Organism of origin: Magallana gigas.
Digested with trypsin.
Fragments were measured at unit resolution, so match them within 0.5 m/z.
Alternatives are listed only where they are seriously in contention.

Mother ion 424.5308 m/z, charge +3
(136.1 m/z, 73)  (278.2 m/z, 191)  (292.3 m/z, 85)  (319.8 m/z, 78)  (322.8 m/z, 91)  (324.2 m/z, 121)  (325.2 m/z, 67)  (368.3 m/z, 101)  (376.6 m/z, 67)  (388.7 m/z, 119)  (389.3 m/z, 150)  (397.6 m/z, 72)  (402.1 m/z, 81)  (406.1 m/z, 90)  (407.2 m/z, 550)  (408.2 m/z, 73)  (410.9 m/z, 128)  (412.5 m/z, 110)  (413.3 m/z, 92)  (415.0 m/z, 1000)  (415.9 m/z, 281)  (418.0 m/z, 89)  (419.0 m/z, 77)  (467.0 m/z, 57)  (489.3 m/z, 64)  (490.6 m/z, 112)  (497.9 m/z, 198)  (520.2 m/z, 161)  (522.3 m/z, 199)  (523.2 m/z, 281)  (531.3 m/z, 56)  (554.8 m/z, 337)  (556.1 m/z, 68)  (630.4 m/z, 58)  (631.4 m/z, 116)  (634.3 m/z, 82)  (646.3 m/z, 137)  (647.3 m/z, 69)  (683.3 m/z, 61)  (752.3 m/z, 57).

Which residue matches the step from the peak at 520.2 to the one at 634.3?
The observed gap, 114.1, agrees with the residue mass of asparagine (N), 114.0.

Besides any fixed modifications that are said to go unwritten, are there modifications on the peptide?
Yes, specifically carbamidomethylation on C5.

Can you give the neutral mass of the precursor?
Evaluating 3 × (m/z − 1.00728) gives 1270.571 Da.

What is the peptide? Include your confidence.
- YKEGC(+57.02)NIEMK | 99%

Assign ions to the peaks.
278.2  y2+
292.3  b2+
319.8  b5++
376.6  b6++
397.6  y6++
407.2  y3+
408.2  y3+ isotope
490.6  y8++
497.9  b8++
520.2  y4+
554.8  y9++
634.3  y5+
752.3  b6+

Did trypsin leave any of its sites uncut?
The count is 1, after K2.

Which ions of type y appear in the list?
y2, y3, y4, y5, y6, y8 and y9.

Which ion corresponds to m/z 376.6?
The peak at m/z 376.6 is b6++: the first 6 residues (YKEGCN), charge 2+.

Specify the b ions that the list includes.
b2, b5, b6 and b8.